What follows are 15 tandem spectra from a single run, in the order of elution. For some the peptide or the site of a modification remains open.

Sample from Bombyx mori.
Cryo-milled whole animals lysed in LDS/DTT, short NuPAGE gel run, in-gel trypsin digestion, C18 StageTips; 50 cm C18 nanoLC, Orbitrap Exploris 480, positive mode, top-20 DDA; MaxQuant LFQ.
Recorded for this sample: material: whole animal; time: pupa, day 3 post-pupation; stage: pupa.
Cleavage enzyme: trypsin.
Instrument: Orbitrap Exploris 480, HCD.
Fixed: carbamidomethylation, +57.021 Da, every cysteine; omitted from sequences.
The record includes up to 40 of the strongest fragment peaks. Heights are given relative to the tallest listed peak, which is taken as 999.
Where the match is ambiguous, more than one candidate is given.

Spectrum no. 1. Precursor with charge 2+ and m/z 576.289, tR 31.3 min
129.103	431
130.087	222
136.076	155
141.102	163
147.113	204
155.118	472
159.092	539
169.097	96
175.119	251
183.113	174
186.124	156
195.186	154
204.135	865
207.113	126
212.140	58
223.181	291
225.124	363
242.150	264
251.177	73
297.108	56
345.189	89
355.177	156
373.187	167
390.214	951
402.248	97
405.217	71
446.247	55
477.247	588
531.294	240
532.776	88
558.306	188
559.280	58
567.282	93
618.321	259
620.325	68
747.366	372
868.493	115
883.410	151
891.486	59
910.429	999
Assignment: (+26.02)-SKYESEGVAR
Reliability: toss-up
Ion assignments:
136.076: imm(Y)
175.119: y(1)
225.124: b(2)-NH3
242.150: b(2)
402.248: y(4)
405.217: b(3)
531.294: y(5)
567.282: p-H2O^2
618.321: y(6)
747.366: y(7)
910.429: y(8)

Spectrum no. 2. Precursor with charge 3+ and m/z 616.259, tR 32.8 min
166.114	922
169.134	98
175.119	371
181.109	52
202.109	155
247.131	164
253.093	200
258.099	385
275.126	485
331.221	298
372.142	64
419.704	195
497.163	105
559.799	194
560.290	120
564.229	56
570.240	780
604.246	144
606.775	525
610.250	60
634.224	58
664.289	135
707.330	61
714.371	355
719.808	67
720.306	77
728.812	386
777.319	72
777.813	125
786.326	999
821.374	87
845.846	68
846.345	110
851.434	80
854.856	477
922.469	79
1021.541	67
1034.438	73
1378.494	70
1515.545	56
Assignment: HHDEDGSTENFMDRR selected as M+1
Reliability: near certain
Calculated monoisotopic mass: 1844.7496 Da
Order taken from the database: G6-E9, N10-D13
Ion assignments:
166.114: y(2)^2
175.119: y(1)
247.131: a(2)
253.093: int HD
275.126: b(2)
331.221: y(2)
372.142: b(3)-H2O
419.704: y(6)^2
497.163: int HDED
570.240: y(14)^3
606.775: y(10)^2
610.250: p-NH3^3
634.224: b(5)
664.289: y(11)^2
707.330: y(5)-NH3
719.808: y(12)-H2O^2
720.306: y(12)-NH3^2
728.812: y(12)^2
777.319: y(13)-H2O^2
777.813: y(13)-NH3^2
786.326: y(13)^2
821.374: y(6)-NH3
845.846: y(14)-H2O^2
846.345: y(14)-NH3^2
854.856: y(14)^2
1515.545: b(13)

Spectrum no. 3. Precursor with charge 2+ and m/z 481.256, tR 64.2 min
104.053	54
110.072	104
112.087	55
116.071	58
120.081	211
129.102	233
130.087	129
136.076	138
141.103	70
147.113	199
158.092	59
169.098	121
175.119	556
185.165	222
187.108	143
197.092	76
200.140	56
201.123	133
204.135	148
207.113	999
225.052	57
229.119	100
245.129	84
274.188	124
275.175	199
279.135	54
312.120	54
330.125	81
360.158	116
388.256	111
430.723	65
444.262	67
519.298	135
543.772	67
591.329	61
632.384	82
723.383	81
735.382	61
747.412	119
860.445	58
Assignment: (+42.01)-ATDIMIAGK
Reliability: very likely
Calculated monoisotopic mass: 960.4950 Da
From protein: Adenosylhomocysteinase (100101173, Q1HPU7)
Order taken from the database: A1-T2
Ion assignments:
104.053: imm(M)
129.102: y(1)-H2O
130.087: y(1)-NH3
147.113: y(1)
187.108: a(2)
197.092: b(2)-H2O
204.135: y(2)
275.175: y(3)
312.120: b(3)-H2O
330.125: b(3)
360.158: int DIM
388.256: y(4)
519.298: y(5)
632.384: y(6)
747.412: y(7)

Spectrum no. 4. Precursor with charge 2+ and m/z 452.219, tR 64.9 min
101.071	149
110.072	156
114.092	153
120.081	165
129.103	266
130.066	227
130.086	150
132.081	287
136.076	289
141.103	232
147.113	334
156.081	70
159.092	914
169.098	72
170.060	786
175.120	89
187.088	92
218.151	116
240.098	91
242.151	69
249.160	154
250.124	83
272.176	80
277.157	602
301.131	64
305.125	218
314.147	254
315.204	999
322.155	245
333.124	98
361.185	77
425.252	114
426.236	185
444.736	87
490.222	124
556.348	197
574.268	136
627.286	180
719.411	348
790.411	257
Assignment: IYHEGER
Reliability: very likely
Calculated monoisotopic mass: 902.4246 Da
From protein: Arylphorin (733005, Q1HPP4)
Order taken from the database: I1-Y2, H3-E4, G5-E6
Ion assignments:
110.072: imm(H)
136.076: imm(Y)
175.120: y(1)
249.160: a(2)
277.157: b(2)
314.147: y(5)^2
361.185: y(3)
627.286: y(5)

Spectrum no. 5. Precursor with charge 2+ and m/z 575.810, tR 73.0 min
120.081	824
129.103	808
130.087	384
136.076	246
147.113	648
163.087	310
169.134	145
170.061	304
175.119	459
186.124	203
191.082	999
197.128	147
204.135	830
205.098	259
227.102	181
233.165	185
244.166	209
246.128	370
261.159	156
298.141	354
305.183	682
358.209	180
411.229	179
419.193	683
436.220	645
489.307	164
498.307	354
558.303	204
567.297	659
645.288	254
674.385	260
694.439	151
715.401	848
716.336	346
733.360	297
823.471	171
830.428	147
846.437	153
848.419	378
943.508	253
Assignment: KGLDPEALTGK plus a sodium ion in place of a proton (+21.982 Da), site not determined
Reliability: very likely
From protein: Troponin T (692913, A0A8R2C620)
Ion assignments:
129.103: y(1)-H2O
130.087: y(1)-NH3
147.113: y(1)
186.124: b(2)
204.135: y(2)
227.102: int PE
298.141: int PEA
305.183: y(3)
419.193: b(4)-NH3
436.220: b(4)
489.307: y(5)
567.297: p-NH3^2
645.288: b(6)-NH3
715.401: y(7)
846.437: b(8)

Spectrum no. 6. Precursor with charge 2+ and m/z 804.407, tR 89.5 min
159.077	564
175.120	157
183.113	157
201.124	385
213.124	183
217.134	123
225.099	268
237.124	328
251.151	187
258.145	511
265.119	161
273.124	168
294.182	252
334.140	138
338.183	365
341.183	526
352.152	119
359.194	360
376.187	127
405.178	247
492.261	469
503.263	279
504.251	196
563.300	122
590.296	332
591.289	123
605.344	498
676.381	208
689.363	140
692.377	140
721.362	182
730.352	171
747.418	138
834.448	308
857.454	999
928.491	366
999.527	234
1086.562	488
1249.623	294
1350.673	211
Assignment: SAVTYSAAPAVSHISF
Reliability: near certain
Calculated monoisotopic mass: 1606.7991 Da
Order taken from the database: S1-A2, P9-A10, H13-F16
Ion assignments:
159.077: b(2)
183.113: int VT-H2O
201.124: int VT
225.099: int SH
237.124: int TY-CO
251.151: int HI
258.145: b(3)
265.119: int TY
334.140: int TYS-H2O
338.183: int SHI
341.183: b(4)-H2O
352.152: int TYS
359.194: b(4)
492.261: int PAVSH
503.263: y(4)
504.251: b(5)-H2O
590.296: y(5)
605.344: int PAVSHI
689.363: y(6)
857.454: y(8)
928.491: y(9)
999.527: y(10)
1086.562: y(11)
1249.623: y(12)
1350.673: y(13)

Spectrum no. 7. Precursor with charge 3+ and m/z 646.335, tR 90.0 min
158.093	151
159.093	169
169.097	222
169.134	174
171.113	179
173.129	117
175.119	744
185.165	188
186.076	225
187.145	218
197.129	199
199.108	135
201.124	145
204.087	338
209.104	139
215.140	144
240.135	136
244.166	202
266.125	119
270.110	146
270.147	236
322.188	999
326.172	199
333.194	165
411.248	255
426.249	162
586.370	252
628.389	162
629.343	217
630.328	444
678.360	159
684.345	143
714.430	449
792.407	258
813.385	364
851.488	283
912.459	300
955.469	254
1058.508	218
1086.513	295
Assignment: (+42.01)-RGELFFYMHQQVIAR
Reliability: long shot
Ion assignments:
158.093: y(1)-NH3
175.119: y(1)
426.249: y(7)^2
586.370: y(5)
714.430: y(6)
792.407: b(6)
851.488: y(7)
955.469: b(7)
1086.513: b(8)

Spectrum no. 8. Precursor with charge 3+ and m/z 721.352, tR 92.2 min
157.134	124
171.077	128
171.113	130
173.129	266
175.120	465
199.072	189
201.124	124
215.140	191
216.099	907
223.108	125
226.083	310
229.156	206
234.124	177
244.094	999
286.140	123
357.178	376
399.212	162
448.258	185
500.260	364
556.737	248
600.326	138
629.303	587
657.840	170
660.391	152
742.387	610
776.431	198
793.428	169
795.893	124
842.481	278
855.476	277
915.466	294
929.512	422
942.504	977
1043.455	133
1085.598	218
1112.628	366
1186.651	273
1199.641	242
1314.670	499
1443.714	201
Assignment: NELTNFEN(+0.98)SGISLLETSHR
Reliability: near certain
Calculated monoisotopic mass: 2161.0287 Da
From protein: Phosphoserine aminotransferase (692964, Q2F5M8)
Order taken from the database: N1-E2, T4-N5, S9-I11, S17-H18
Ion assignments:
171.113: int GI
173.129: int IS-CO
175.120: y(1)
201.124: int IS
215.140: int LT
216.099: a(2)
226.083: b(2)-H2O
244.094: b(2)
357.178: b(3)
399.212: y(3)
500.260: y(4)
600.326: y(11)^2
629.303: y(5)
657.840: y(12)^2
742.387: y(6)
795.893: y(14)^2
855.476: y(7)
942.504: y(8)
1199.641: y(11)
1314.670: y(12)
1443.714: y(13)

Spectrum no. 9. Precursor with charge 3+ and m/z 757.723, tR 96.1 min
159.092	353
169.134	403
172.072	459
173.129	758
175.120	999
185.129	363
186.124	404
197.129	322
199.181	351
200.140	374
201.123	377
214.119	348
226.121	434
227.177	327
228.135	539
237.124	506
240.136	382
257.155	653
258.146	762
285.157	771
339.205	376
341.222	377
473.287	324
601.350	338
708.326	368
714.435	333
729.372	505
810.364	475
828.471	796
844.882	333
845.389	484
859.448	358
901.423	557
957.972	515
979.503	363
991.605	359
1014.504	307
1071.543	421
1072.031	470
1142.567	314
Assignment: KNLLLFFDRPSEPCFMQK selected as M+1
Reliability: very likely
Calculated monoisotopic mass: 2269.1388 Da
From protein: tyrosinase (A0A8R2R5Q3)
Order taken from the database: F6-E12, P13-C14, F15-K18
Ion assignments:
226.121: b(2)-NH3
258.146: y(2)-NH3
339.205: b(3)-NH3
810.364: y(6)
844.882: y(13)^2
845.389: y(13)^2 iso1
859.448: b(14)^2
901.423: y(14)^2
957.972: y(15)^2
1014.504: y(16)^2
1071.543: y(17)^2

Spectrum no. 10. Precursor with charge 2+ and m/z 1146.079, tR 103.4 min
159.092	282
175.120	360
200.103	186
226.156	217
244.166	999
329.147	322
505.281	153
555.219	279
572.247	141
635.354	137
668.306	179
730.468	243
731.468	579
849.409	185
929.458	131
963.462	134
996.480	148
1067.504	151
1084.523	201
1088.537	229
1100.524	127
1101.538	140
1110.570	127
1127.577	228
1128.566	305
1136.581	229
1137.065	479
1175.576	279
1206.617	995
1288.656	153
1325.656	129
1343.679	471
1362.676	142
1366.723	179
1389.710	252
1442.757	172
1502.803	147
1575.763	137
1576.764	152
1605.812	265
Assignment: QAEWGIYVHPIFSQEGGFPK selected as M+1
Reliability: very likely
Calculated monoisotopic mass: 2289.1219 Da
From protein: Cytosolic beta-glucosidase (A0A8R2GBU8)
Order taken from the database: Q1-A2, W4-G5, P10-I11, S13-E15, G16-F18, P19-K20
Ion assignments:
159.092: imm(W)
200.103: b(2)
226.156: y(2)-H2O
244.166: y(2)
329.147: b(3)
505.281: y(5)
555.219: b(5)-NH3
572.247: b(5)
668.306: b(6)-NH3
849.409: y(8)
929.458: b(8)-H2O
996.480: y(9)
1067.504: b(9)-NH3
1084.523: b(9)
1137.065: p-NH3^2
1206.617: y(11)
1325.656: y(12)-H2O
1343.679: y(12)
1442.757: y(13)
1605.812: y(14)

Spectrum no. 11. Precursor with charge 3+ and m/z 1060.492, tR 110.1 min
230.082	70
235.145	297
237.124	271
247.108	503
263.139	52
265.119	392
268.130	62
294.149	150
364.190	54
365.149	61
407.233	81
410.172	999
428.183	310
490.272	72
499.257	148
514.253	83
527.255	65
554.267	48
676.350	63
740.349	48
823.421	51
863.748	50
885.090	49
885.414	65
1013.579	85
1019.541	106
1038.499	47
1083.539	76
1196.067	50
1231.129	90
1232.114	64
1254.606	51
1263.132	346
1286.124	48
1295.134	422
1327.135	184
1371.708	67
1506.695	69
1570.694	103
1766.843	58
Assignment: YTYVPTSLDM(+15.99)YTTCLRDPVFWM(+31.99)IMK
Reliability: long shot
Other candidates: YTYVPTSLDM(+15.99)YTTCLRDPVFWMIM(+31.99)K - long shot
Ion assignments for the leading candidate:
235.145: int YV-CO
237.124: a(2)
247.108: b(2)-H2O
263.139: int YV
265.119: b(2)
364.190: int TYV
410.172: b(3)-H2O
428.183: b(3)
499.257: a(4)
514.253: int PTSLD
527.255: b(4)
554.267: y(4)
740.349: y(5)
1083.539: y(8)

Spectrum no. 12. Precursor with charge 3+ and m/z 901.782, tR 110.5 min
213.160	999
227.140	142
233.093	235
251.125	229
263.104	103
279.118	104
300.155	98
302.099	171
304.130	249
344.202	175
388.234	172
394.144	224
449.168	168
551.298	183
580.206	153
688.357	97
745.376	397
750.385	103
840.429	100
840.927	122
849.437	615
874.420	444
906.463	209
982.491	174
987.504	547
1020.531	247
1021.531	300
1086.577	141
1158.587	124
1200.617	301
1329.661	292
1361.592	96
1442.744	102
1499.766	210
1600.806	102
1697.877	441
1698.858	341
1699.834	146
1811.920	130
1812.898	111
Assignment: IVMFDADVNPTGLENVIEGHYGGVR selected as M+1
Reliability: near certain
Calculated monoisotopic mass: 2701.3170 Da
Order taken from the database: I1-V2, F4-V8, G22-R25
Ion assignments:
213.160: b(2)
263.104: int FD
279.118: int MF
300.155: int GLE
302.099: int DAD
344.202: b(3)
388.234: y(4)
394.144: int MFD
449.168: int FDAD
551.298: y(5)
688.357: y(6)
745.376: y(7)
750.385: y(14)^2
840.429: y(16)-H2O^2
840.927: y(16)-NH3^2
849.437: y(16)^2
874.420: y(8)
906.463: y(17)^2
987.504: y(9)
1086.577: y(10)
1200.617: y(11)
1329.661: y(12)
1442.744: y(13)
1499.766: y(14)
1600.806: y(15)
1697.877: y(16)
1811.920: y(17)

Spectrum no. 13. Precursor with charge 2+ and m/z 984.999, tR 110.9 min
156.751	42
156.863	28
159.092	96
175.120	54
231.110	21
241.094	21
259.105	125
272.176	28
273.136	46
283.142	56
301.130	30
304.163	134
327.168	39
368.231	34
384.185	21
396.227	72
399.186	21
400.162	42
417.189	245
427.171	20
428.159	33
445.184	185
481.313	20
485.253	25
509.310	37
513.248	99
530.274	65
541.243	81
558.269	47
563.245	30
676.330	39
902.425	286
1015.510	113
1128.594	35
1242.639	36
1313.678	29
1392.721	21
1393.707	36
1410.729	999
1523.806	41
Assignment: GSNWIPANILPELGSDER selected as M+1
Reliability: near certain
Calculated monoisotopic mass: 1966.9749 Da
From protein: beta-mannosidase (A0A8R1WI97)
Order taken from the database: G1-N3, P11-E12, G14-D16
Ion assignments:
159.092: imm(W)
175.120: y(1)
231.110: a(3)
241.094: b(3)-H2O
259.105: b(3)
273.136: int NW-CO
283.142: int PAN
301.130: int NW
304.163: y(2)
396.227: int IPAN
417.189: a(4)
427.171: b(4)-H2O
428.159: b(4)-NH3
445.184: b(4)
509.310: int PANIL
530.274: a(5)
541.243: b(5)-NH3
558.269: b(5)
563.245: y(5)
676.330: y(6)
902.425: y(8)
1015.510: y(9)
1128.594: y(10)
1242.639: y(11)
1313.678: y(12)
1392.721: y(13)-H2O
1393.707: y(13)-NH3
1410.729: y(13)
1523.806: y(14)

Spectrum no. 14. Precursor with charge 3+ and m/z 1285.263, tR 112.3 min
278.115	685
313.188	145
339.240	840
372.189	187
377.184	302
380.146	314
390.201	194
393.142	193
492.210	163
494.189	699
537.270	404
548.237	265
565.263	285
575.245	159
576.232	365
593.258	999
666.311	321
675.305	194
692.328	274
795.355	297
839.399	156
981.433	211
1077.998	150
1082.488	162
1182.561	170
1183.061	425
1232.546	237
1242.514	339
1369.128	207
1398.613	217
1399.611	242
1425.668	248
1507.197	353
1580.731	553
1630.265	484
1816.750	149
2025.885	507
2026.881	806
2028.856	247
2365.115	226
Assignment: TDYNVVFYLNEEPLKPICEQ(+0.98)GVCTWEEFENK selected as M+2
Reliability: likely
Other candidates: TDYNVVFYLN(+0.98)EEPLKPICEQGVCTWEEFENK selected as M+2 - long shot
From protein: Multiple inositol polyphosphate phosphatase 1 (A0A8R2AR02)
Ion assignments for the leading candidate:
278.115: int YN
313.188: int NVV
339.240: int PLK
372.189: y(3)-H2O
377.184: int YNV
380.146: b(3)
390.201: y(3)
393.142: int DYN
492.210: int DYNV
494.189: b(4)
537.270: y(4)
565.263: a(5)
575.245: b(5)-H2O
576.232: b(5)-NH3
593.258: b(5)
666.311: y(5)
675.305: b(6)-NH3
692.328: b(6)
795.355: y(6)
839.399: b(7)
981.433: y(7)
1077.998: y(17)^2
1082.488: y(8)
1183.061: y(19)^2
1242.514: y(9)
1369.128: y(22)^2
1398.613: y(11)
1399.611: y(11) iso1
1425.668: y(23)^2
1507.197: y(24)^2
1580.731: y(25)^2
1630.265: y(26)^2
1816.750: y(14)
2026.881: y(16)
2365.115: y(19)

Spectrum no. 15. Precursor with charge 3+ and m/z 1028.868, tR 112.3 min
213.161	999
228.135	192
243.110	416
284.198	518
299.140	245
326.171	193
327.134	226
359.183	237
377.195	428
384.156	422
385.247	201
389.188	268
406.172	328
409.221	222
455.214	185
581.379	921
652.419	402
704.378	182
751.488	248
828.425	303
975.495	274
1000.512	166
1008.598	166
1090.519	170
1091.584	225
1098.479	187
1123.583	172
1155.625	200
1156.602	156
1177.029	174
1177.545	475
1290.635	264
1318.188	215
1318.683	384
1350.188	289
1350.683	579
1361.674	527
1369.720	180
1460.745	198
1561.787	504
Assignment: VLATPVEEFVNSN(+0.98)WKDVM(+15.99)QEVAPPIVR
Reliability: toss-up
Other candidates: VLATPVEEFVN(+0.98)SNWKDVM(+15.99)QEVAPPIVR - long shot; VLATPVEEFVNSNWKDVM(+15.99)QEVAPPIVR selected as M+1 - long shot
From protein: Juvenile hormone binding protein (an0128, Q402D8)
Ion assignments for the leading candidate:
213.161: b(2)
284.198: b(3)
326.171: int PVE
385.247: b(4)
455.214: int PVEE
581.379: y(5)
652.419: y(6)
751.488: y(7)
1000.512: y(17)^2
1008.598: y(9)
1123.583: y(19)^2
1155.625: y(10)
1318.683: y(23)-CH4SO^2
1350.683: y(23)^2
1369.720: y(12)